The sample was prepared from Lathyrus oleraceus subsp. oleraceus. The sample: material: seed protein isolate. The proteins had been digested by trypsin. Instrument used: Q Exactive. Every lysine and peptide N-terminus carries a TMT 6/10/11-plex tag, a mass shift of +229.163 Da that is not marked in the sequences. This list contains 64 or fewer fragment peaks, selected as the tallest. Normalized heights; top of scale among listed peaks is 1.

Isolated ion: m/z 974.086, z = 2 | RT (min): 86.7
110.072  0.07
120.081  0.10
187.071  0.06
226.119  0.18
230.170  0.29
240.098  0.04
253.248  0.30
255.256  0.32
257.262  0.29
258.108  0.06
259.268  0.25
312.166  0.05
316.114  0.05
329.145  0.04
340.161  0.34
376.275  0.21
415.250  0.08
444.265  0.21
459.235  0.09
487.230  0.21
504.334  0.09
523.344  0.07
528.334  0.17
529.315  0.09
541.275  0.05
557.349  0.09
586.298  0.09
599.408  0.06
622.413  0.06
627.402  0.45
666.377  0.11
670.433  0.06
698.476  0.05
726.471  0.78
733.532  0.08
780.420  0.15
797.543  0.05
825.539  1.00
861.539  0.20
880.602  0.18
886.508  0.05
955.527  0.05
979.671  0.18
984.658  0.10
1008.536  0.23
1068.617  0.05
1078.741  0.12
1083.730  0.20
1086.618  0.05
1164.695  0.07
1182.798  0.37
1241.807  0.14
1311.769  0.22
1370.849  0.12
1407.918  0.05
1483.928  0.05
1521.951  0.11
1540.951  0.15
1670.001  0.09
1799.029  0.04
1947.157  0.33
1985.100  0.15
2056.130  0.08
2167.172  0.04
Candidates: {"VDILSESLPFIQK": "90%"}
Modifications: only the fixed ones | Calculated mass: 1946.1494 Da | Cleavages seen: 7 of 12 | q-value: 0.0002 | Taxon: Pisum sativum | Neutral mass: 1946.157 Da | Order not shown by the fragments: V1-D2, S5-E6, S7-L8, P9-I11
Fragment annotation: 120.081 = immonium F, 230.170 = tag ion, 376.275 = y(1), 444.265 = b(2), 504.334 = y(2), 557.349 = b(3), 599.408 = y(3)-H2O, 670.433 = b(4), 861.539 = y(5), 886.508 = b(6), 955.527 = b(7)-H2O, 1068.617 = b(8)-H2O, 1086.618 = b(8), 1947.157 = precursor